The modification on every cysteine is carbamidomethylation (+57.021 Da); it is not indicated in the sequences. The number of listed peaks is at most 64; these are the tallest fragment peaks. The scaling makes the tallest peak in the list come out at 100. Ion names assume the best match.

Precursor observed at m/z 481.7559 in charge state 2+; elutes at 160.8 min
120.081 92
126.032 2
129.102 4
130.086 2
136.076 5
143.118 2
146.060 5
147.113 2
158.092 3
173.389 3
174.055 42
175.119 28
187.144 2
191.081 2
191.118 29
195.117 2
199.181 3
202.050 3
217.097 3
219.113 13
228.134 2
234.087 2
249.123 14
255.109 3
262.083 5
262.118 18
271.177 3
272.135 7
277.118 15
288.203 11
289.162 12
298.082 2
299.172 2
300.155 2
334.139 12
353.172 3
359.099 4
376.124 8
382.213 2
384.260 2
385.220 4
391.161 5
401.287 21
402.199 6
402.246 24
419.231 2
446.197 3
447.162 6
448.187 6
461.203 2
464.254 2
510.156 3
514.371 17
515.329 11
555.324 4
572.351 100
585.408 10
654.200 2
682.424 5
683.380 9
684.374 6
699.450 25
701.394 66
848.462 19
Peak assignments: 175.119 -> y1 +R, 288.203 -> y2 +I, 401.287 -> y3 +I, 515.329 -> y4 +N, 572.351 -> y5 +G, 701.394 -> y6 +E, 848.462 -> y7 +F, 262.118 -> b2 +[Carbamyl]-AF, 391.161 -> b3 +E, 448.187 -> b4 +G, 158.092 -> y1-17, 271.177 -> y2-17, 384.260 -> y3-17, 555.324 -> y5-17, 683.380 -> y6-18, 684.374 -> y6-17, 228.134 -> internal-NI, 249.123 -> internal-FE-28, 277.118 -> internal-FE, 334.139 -> internal-FEG, 120.081 -> immonium F
First choice: [Carbamyl]-AFEGNIIR
Certainty: 45%
Alternatives: [Carbamyl]-AFEGNILR (45%)
Mass alone cannot separate the I and L versions.
Observed mass: 961.497 Da

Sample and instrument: Sample conditions: organism: human gut microbiota; material: fecal microbes (stool). Digestion protease: trypsin. Note that the data were acquired on Orbitrap Fusion with HCD fragmentation.